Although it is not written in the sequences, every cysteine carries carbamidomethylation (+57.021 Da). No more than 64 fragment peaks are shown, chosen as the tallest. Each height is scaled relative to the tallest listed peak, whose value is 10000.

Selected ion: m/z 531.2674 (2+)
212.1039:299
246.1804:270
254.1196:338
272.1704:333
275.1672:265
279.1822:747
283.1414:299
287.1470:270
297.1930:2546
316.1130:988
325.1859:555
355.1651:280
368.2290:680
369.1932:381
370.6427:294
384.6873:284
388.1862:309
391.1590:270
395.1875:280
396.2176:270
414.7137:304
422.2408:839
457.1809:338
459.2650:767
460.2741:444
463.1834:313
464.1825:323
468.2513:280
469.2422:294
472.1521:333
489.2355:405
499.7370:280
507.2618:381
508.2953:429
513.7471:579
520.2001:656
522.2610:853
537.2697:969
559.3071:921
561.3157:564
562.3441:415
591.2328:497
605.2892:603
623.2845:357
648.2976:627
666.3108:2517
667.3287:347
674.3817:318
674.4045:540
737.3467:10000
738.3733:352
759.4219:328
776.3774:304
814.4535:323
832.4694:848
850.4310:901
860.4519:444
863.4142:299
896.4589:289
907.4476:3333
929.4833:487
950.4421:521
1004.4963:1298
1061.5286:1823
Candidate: GPGIAEDFQK (confidence 99%)
Chemical formula: C47H72N12O16
Precursor mass error: +1.2 ppm
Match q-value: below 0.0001
Protein match: 4-hydroxy-3-methylbut-2-en-1-yl diphosphate synthase (flavodoxin) (ispG, Q57BA5)
Protein's organism: Brucella abortus
Residues whose order the peaks leave open: Q9-K10
Marked peaks:
275.17  y2
422.24  y3
537.27  y4
666.31  y5
737.35  y6
850.43  y7
907.45  y8
1004.50  y9
212.10  b3
325.19  b4
396.22  b5
648.30  y5-H2O
507.26  b6-H2O
297.19  a4
368.23  a5
522.26  precursor-H2O²⁺
1061.53  precursor
316.11  internal AED
391.16  internal DFQ
463.18  internal AEDF
520.20  internal EDFQ

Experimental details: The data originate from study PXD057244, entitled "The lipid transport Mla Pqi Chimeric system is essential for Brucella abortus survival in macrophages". Sample: Brucella abortus. The peptides come from proteins digested with trypsin. Source instrument: timsTOF Pro.